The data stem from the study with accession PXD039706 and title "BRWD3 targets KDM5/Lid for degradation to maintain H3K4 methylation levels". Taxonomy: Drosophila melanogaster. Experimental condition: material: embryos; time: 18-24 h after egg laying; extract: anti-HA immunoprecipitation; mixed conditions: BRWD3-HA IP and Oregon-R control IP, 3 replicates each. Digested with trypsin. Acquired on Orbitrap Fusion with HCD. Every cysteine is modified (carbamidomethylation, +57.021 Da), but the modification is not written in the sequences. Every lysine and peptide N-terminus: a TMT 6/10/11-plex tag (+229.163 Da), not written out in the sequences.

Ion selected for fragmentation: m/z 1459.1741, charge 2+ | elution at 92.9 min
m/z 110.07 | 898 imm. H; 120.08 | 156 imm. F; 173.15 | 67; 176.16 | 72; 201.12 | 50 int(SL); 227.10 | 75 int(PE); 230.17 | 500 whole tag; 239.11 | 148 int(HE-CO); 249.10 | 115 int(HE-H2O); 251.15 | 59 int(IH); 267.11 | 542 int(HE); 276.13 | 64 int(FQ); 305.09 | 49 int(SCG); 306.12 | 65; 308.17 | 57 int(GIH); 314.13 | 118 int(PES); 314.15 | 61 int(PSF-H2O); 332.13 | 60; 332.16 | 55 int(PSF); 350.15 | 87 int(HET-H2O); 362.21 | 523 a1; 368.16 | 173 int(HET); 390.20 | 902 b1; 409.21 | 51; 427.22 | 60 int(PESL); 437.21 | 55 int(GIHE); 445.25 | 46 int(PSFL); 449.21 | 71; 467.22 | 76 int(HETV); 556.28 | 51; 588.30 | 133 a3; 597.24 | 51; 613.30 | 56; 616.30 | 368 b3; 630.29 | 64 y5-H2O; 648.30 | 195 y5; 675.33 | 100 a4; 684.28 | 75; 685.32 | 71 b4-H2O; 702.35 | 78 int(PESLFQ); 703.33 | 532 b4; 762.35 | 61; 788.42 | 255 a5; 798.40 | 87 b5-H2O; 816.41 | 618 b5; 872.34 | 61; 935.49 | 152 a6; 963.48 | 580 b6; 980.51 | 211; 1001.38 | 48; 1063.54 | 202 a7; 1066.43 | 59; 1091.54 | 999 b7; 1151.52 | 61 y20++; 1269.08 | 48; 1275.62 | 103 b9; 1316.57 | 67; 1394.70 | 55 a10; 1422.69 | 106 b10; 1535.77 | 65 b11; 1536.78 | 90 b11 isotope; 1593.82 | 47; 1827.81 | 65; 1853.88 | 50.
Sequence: CPESLFQPSFLGMESCGIHETVY
ID confidence: highly likely
Modified residues: only the fixed ones
Chemical formula: C126[13C]4H194N29[15N]O40S3
Calculated monoisotopic mass: 2916.3335 Da
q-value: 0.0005
Observed mass: 2916.334 Da